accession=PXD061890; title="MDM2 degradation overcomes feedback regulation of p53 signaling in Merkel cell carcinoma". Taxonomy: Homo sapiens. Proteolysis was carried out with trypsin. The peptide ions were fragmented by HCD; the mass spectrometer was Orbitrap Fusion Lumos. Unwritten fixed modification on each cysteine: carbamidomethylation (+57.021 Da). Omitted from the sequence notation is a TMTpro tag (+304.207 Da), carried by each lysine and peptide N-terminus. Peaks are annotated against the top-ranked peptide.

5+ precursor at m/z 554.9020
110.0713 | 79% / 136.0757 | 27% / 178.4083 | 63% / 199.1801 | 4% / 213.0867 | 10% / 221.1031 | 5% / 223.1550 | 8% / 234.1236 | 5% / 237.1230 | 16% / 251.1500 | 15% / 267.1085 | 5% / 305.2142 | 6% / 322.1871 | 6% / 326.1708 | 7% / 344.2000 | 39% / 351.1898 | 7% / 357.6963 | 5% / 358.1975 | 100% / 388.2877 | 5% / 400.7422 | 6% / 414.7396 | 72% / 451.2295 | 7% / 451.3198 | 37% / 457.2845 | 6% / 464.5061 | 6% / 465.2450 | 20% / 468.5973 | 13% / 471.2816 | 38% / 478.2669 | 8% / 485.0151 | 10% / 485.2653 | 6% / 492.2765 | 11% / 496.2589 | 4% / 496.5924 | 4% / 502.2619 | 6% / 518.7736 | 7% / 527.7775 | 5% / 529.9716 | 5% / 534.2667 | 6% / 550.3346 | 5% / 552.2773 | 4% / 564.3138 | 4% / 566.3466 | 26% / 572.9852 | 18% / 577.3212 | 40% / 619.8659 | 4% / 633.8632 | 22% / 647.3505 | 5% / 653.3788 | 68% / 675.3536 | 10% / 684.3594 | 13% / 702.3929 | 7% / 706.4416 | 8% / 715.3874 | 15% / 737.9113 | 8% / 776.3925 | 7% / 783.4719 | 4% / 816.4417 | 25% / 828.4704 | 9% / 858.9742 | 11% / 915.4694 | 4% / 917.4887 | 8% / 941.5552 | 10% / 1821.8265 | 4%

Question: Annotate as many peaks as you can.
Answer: y1 = 451.3198, y2 = 566.3466, y3 = 653.3788, y4 = 816.4417, y5 = 917.4887, y6++ = 527.7775, y9++ = 684.3594, y10+++ = 502.2619, y13++ = 915.4694, b1 = 465.2450, b3 = 715.3874, b3++ = 358.1975, b4 = 828.4704, b4++ = 414.7396, b5 = 941.5552, b5++ = 471.2816, b7++ = 577.3212, b8++ = 633.8632, b9++ = 702.3929, b9+++ = 468.5973, b10++ = 737.9113, b10+++ = 492.2765, b11+++ = 529.9716, b12++ = 858.9742, b12+++ = 572.9852, y6-H2O++ = 518.7736, y9-H2O++ = 675.3536, a2 = 550.3346, internal PD = 213.0867, internal IH-CO = 223.1550, internal IH = 251.1500, internal EH = 267.1085, internal LHA = 322.1871, internal LPD = 326.1708, internal HALE = 451.2295, internal PDLHA = 534.2667, internal PDLHAL = 647.3505, Imm-H = 110.0713, Imm-Y = 136.0757, tag ion = 305.2142

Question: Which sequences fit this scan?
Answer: CIHLLPDLHALEHTYSDK 99%

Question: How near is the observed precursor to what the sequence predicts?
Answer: theoretical_mz=554.9027; error=-1.2 ppm.